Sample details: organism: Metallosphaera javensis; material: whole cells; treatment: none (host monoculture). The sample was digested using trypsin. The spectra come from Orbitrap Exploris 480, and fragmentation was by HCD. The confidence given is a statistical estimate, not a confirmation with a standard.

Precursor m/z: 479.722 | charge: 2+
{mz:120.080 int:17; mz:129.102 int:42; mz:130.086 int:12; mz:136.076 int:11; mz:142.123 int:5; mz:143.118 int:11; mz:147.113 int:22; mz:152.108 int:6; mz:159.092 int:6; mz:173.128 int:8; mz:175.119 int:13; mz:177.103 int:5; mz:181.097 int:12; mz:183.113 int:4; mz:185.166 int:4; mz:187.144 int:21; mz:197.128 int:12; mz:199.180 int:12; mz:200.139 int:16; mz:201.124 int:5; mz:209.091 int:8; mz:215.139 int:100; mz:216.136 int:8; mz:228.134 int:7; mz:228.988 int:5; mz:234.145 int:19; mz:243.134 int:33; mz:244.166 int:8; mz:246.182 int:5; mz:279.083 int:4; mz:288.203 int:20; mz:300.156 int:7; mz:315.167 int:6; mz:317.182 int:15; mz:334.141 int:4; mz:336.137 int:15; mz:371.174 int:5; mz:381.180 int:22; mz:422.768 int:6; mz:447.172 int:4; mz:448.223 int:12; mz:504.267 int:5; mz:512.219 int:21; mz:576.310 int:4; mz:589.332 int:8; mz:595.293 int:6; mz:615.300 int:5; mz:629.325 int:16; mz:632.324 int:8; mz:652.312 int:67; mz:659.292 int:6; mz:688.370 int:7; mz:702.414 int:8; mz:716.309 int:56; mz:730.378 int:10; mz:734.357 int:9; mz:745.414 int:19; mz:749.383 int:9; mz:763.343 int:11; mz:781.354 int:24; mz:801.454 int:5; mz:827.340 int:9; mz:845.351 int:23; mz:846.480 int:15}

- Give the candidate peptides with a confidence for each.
  * LEGFMM(+15.99)SK | 95%

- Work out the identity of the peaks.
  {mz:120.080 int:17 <Imm-F>; mz:129.102 int:42 <y1-18>; mz:130.086 int:12 <y1-17>; mz:136.076 int:11 <n/a>; mz:142.123 int:5 <n/a>; mz:143.118 int:11 <n/a>; mz:147.113 int:22 <y1>; mz:152.108 int:6 <n/a>; mz:159.092 int:6 <n/a>; mz:173.128 int:8 <n/a>; mz:175.119 int:13 <n/a>; mz:177.103 int:5 <n/a>; mz:181.097 int:12 <n/a>; mz:183.113 int:4 <n/a>; mz:185.166 int:4 <n/a>; mz:187.144 int:21 <n/a>; mz:197.128 int:12 <n/a>; mz:199.180 int:12 <n/a>; mz:200.139 int:16 <n/a>; mz:201.124 int:5 <n/a>; mz:209.091 int:8 <n/a>; mz:215.139 int:100 <a2>; mz:216.136 int:8 <y2-18>; mz:228.134 int:7 <n/a>; mz:228.988 int:5 <n/a>; mz:234.145 int:19 <y2>; mz:243.134 int:33 <b2>; mz:244.166 int:8 <n/a>; mz:246.182 int:5 <n/a>; mz:279.083 int:4 <n/a>; mz:288.203 int:20 <n/a>; mz:300.156 int:7 <b3>; mz:315.167 int:6 <n/a>; mz:317.182 int:15 <y3-64>; mz:334.141 int:4 <int. EGF>; mz:336.137 int:15 <int. GFM>; mz:371.174 int:5 <n/a>; mz:381.180 int:22 <y3>; mz:422.768 int:6 <n/a>; mz:447.172 int:4 <n/a>; mz:448.223 int:12 <y4-64>; mz:504.267 int:5 <n/a>; mz:512.219 int:21 <y4>; mz:576.310 int:4 <n/a>; mz:589.332 int:8 <n/a>; mz:595.293 int:6 <y5-64>; mz:615.300 int:5 <n/a>; mz:629.325 int:16 <n/a>; mz:632.324 int:8 <n/a>; mz:652.312 int:67 <y6-64>; mz:659.292 int:6 <y5>; mz:688.370 int:7 <n/a>; mz:702.414 int:8 <n/a>; mz:716.309 int:56 <y6>; mz:730.378 int:10 <n/a>; mz:734.357 int:9 <n/a>; mz:745.414 int:19 <n/a>; mz:749.383 int:9 <n/a>; mz:763.343 int:11 <n/a>; mz:781.354 int:24 <y7-64>; mz:801.454 int:5 <n/a>; mz:827.340 int:9 <y7-18>; mz:845.351 int:23 <y7>; mz:846.480 int:15 <n/a>}

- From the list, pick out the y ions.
  y1, y2, y3, y4, y5, y6 and y7.

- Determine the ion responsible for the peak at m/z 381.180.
  The peak at m/z 381.180 comes from y3, that is, the last 3 residues (MSK), charge 1+.

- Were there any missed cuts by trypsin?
  Count: 0.